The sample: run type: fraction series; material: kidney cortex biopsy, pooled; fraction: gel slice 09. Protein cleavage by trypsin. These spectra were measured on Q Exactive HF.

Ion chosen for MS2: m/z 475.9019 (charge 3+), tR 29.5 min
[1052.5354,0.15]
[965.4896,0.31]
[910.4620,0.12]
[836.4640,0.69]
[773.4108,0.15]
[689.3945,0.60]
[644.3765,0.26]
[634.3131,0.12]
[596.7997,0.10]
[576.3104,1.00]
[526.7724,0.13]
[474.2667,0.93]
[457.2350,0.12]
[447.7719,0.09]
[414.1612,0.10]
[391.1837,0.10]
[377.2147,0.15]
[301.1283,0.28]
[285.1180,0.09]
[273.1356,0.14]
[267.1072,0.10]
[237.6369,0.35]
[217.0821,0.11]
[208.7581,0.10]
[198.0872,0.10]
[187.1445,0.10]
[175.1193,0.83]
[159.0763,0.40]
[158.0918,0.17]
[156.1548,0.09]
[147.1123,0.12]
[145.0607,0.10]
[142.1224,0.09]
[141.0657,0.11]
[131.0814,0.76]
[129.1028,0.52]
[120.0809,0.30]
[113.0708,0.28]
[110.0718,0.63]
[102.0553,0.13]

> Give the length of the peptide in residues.
It has 14 residues.

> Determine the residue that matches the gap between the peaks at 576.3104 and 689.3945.
Delta = 113.0841; match: leucine or isoleucine (L/I) (residue mass 113.0841).

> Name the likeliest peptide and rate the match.
  ASGGTSEFITGKDR	near certain, 99%

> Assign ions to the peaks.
[(175.1193, "y1 +R"), (576.3104, "y5"), (689.3945, "y6 +I"), (836.4640, "y7 +F"), (1052.5354, "y9 +SE"), (526.7724, "y9++"), (634.3131, "y12++ +GGT"), (159.0763, "b2 +AS"), (158.0918, "y1-NH3"), (596.7997, "y11-H2O++"), (141.0657, "b2-H2O"), (198.0872, "b3-H2O"), (131.0814, "a2"), (145.0607, "int SG"), (217.0821, "int SE"), (102.0553, "immonium E"), (120.0809, "immonium F")]
Further peaks fit a co-eluting peptide: LTHYHEGLPTTR, 3+, precursor 475.58. Ions: y3 377.2147, y4 474.2667, y6 644.3765, y7 773.4108